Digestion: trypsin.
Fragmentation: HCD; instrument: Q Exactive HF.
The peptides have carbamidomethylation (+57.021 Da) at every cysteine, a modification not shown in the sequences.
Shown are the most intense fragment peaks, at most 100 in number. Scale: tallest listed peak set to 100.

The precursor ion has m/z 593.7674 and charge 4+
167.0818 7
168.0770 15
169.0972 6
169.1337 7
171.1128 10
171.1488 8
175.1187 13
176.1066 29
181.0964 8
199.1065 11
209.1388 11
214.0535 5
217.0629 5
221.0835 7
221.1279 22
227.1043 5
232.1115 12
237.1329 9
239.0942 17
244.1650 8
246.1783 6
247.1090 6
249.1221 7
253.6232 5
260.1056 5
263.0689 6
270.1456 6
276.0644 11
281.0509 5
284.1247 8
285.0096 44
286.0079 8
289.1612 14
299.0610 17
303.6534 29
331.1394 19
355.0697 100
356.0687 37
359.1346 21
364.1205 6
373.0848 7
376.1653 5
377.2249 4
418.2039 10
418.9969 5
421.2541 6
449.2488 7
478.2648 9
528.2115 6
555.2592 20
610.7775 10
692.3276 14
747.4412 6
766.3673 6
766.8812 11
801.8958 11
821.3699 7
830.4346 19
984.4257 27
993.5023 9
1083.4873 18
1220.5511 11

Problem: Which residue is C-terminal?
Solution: R = arginine.

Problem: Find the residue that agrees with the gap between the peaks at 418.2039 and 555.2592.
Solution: Difference 137.0553, in line with histidine (H) (residue mass 137.0589).

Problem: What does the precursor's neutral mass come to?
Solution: Result 2371.040 Da; calc: (m/z − 1.00728) × 4.

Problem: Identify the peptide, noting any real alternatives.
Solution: FTM[Oxidation]DCVAPTIHVYEHHENR, 99%

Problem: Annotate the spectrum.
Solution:
ion	m/z
y7	984.4257
a2	221.1279
y4	555.2592
y8	1083.4873
y2	289.1612
y5	692.3276
y1	175.1187
y9	1220.5511
y13++	801.8958
y3	418.2039
y9++	610.7775
b2	249.1221
internal PTIH	449.2488
y6	821.3699
internal APT	270.1456
y12++	766.3673

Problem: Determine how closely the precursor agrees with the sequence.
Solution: -2.9 ppm, based on a calculated m/z of 593.7691.